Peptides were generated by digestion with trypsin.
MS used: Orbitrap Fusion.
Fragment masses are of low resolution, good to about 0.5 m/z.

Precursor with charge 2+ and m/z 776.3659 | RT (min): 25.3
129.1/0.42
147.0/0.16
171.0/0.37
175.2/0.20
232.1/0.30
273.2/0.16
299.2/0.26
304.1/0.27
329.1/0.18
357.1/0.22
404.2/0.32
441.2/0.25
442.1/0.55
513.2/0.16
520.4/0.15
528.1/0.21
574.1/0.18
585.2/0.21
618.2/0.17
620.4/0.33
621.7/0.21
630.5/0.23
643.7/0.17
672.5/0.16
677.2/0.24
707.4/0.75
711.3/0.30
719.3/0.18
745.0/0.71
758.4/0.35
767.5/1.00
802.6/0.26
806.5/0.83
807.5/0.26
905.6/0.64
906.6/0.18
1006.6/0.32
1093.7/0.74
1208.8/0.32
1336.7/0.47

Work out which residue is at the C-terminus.
Arginine [R].

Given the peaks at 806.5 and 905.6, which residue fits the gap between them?
The gap is 99.1, which matches valine (V), residue mass 99.1.

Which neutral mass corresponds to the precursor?
In daltons, 1550.717, from (m/z − 1.00728) × 2.

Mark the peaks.
| m/z | ion |
|---|---|
| 175.2 | y1 |
| 232.1 | y2 |
| 404.2 | y4 |
| 620.4 | y6 |
| 707.4 | y7 |
| 806.5 | y8 |
| 905.6 | y9 |
| 1006.6 | y10 |
| 1093.7 | y11 |
| 1208.8 | y12 |
| 1336.7 | y14 |
| 273.2 | b3 |
| 441.2 | b5-H2O |
| 767.5 | prec-H2O++ |
| 807.5 | y8 M+1 |
| 906.6 | y9 M+1 |

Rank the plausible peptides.
1. QSGADSTVVSSETAGR, 99%

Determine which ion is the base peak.
m/z 767.5 is due to prec-H2O++, that is, the whole peptide after loss of water.

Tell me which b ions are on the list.
b3.

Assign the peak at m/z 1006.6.
m/z 1006.6 is assigned as y10, that is, the last 10 residues (TVVSSETAGR), charge 1+.